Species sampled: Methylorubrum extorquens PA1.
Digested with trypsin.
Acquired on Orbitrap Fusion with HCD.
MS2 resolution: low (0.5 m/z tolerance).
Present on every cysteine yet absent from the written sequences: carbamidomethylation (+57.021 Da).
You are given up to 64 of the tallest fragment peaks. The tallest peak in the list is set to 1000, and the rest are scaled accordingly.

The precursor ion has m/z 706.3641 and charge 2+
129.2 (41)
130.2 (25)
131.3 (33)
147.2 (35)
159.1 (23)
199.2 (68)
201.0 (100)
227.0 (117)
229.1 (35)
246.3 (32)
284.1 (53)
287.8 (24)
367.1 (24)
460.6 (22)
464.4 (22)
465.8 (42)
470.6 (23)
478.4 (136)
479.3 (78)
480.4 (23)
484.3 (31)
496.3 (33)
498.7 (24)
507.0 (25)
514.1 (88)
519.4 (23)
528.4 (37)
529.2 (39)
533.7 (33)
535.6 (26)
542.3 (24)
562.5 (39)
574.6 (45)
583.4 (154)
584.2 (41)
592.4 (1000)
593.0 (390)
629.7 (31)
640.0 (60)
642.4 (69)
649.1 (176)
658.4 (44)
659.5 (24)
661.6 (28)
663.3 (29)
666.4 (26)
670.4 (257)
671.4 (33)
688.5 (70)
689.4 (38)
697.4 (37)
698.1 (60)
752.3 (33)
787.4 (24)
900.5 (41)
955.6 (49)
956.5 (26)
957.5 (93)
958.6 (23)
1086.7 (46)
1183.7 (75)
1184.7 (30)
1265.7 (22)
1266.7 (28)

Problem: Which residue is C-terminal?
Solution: Residue: lysine (K).

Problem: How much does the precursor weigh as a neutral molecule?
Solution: Using (m/z − 1.00728) × 2, the mass is 1410.714 Da.

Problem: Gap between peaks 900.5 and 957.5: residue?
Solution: They sit 57.0 apart, and that matches glycine (G) (residue mass 57.0).

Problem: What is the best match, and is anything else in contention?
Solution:
1) DLPEGTEPGRGGVK 0.99

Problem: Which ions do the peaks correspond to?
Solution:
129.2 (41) y1-H2O
130.2 (25) none
131.3 (33) none
147.2 (35) y1
159.1 (23) none
199.2 (68) none
201.0 (100) a2
227.0 (117) none
229.1 (35) none
246.3 (32) y2
284.1 (53) none
287.8 (24) none
367.1 (24) none
460.6 (22) none
464.4 (22) none
465.8 (42) none
470.6 (23) none
478.4 (136) none
479.3 (78) none
480.4 (23) none
484.3 (31) a5
496.3 (33) none
498.7 (24) none
507.0 (25) none
514.1 (88) none
519.4 (23) none
528.4 (37) none
529.2 (39) none
533.7 (33) none
535.6 (26) none
542.3 (24) none
562.5 (39) none
574.6 (45) none
583.4 (154) y12-H2O++
584.2 (41) none
592.4 (1000) y12++
593.0 (390) none
629.7 (31) none
640.0 (60) none
642.4 (69) none
649.1 (176) y13++
658.4 (44) none
659.5 (24) none
661.6 (28) none
663.3 (29) none
666.4 (26) none
670.4 (257) y7
671.4 (33) y7 M+1
688.5 (70) none
689.4 (38) none
697.4 (37) parent-H2O++
698.1 (60) none
752.3 (33) none
787.4 (24) none
900.5 (41) y9
955.6 (49) none
956.5 (26) none
957.5 (93) y10
958.6 (23) y10 M+1
1086.7 (46) none
1183.7 (75) y12
1184.7 (30) y12 M+1
1265.7 (22) b13
1266.7 (28) none

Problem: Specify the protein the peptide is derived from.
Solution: Peptidase M3 (BK022_06555, A0A1S1P7Z5), residues 8 to 21.

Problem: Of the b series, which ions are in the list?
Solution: b13.

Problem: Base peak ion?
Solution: The peak at m/z 592.4 belongs to y12++, i.e. the last 12 residues (PEGTEPGRGGVK), charge 2+.